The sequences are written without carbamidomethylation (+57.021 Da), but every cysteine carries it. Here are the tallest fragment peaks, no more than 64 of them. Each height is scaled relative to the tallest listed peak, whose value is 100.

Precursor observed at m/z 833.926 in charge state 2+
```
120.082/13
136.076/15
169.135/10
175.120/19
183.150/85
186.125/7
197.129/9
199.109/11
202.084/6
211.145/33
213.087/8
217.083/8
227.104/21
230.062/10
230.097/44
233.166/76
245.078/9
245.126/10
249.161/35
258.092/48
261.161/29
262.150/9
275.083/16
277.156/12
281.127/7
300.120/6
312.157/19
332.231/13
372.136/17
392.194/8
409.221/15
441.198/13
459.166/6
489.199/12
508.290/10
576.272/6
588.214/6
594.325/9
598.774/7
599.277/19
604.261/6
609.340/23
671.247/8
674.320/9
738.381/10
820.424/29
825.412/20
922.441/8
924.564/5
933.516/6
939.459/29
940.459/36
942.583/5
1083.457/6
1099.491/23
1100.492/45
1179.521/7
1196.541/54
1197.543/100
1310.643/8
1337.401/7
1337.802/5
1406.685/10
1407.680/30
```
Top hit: FIPLPCNSETVFSR 99%
Modified residues: only the fixed ones | Chemical formula: C75H115N19O22S | Calculated monoisotopic mass: 1665.8185 Da | Share of listed intensity explained: 34% | Cleavages seen: 11 of 13 | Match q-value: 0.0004 | Protein's organism: Mytilus galloprovincialis | Observed mass: 1665.837 Da | Stretches of unproven order: F1-I2, P3-L4
Peak labels:
m/z 120.082: imm(F)
m/z 175.120: y1
m/z 233.166: a2
m/z 245.126: y2-NH3
m/z 261.161: b2
m/z 262.150: y2
m/z 372.136: internal PCN
m/z 392.194: y3-NH3
m/z 409.221: y3
m/z 459.166: internal PCNS
m/z 508.290: y4
m/z 588.214: internal PCNSE
m/z 598.774: y10++
m/z 609.340: y5
m/z 738.381: y6
m/z 825.412: y7
m/z 922.441: y8-NH3
m/z 939.459: y8
m/z 1099.491: y9
m/z 1179.521: y10-NH3
m/z 1196.541: y10
m/z 1406.685: y12

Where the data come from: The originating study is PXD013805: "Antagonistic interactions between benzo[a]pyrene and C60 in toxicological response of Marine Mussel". Taxon: Mytilus galloprovincialis. Conditions of this sample: material: digestive gland. The sample was digested using trypsin. What were the spectra measured on? LTQ Orbitrap Velos.